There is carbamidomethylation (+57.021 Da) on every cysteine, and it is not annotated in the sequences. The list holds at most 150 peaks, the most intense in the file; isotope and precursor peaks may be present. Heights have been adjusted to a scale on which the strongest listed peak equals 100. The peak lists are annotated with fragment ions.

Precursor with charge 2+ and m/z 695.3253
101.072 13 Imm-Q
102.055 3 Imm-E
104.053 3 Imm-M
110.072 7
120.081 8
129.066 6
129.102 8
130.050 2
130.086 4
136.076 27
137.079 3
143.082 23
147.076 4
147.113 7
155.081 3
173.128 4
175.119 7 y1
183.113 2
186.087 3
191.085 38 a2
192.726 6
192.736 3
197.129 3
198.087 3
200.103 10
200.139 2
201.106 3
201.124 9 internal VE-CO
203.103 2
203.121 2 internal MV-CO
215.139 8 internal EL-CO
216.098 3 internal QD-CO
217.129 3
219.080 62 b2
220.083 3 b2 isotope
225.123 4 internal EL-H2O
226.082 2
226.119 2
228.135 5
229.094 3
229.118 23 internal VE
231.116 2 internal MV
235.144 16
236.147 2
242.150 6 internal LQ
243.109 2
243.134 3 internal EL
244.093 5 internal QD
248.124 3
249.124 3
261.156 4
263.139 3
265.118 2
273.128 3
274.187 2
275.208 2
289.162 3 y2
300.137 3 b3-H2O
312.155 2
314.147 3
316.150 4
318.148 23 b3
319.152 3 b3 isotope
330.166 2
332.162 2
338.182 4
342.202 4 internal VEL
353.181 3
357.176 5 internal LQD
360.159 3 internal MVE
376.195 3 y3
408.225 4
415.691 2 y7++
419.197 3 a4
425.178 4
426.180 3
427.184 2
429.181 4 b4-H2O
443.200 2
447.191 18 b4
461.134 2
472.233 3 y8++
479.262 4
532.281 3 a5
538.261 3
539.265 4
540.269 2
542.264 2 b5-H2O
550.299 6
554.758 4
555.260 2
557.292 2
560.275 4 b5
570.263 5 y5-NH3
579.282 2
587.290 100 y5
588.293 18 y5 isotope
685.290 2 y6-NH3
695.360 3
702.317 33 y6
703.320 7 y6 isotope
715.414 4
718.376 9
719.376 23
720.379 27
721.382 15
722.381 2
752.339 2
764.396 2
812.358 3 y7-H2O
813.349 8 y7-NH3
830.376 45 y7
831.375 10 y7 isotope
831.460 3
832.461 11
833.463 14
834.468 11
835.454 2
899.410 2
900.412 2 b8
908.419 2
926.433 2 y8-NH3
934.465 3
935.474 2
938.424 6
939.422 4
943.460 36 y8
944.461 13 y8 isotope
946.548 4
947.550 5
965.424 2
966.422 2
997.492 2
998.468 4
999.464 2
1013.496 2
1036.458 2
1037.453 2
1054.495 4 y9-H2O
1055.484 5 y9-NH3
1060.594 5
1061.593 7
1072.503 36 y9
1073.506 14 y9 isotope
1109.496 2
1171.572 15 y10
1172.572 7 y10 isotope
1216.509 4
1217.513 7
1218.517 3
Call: SMVELQDPNSNR
Assignment confidence: almost certain, 99%
Molecular formula: C55H92N18O22S; Error: +0.4 ppm; Share of listed intensity explained: 58%; Bond coverage: 10 of 11; From protein: Alpha-2-macroglobulin-like protein 1 (A2ML1, A8K2U0); Residues: 156-167; Taxon: Homo sapiens; Precursor neutral mass: 1388.636 Da; Residues the ladder does not order: S1-M2

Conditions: Species sampled: Homo sapiens. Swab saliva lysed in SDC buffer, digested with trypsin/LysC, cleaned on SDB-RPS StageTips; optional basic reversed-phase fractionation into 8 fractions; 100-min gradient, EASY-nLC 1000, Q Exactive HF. Sample details: material: saliva; clinical group: healthy; fraction: 8. Fragmentation mode: HCD.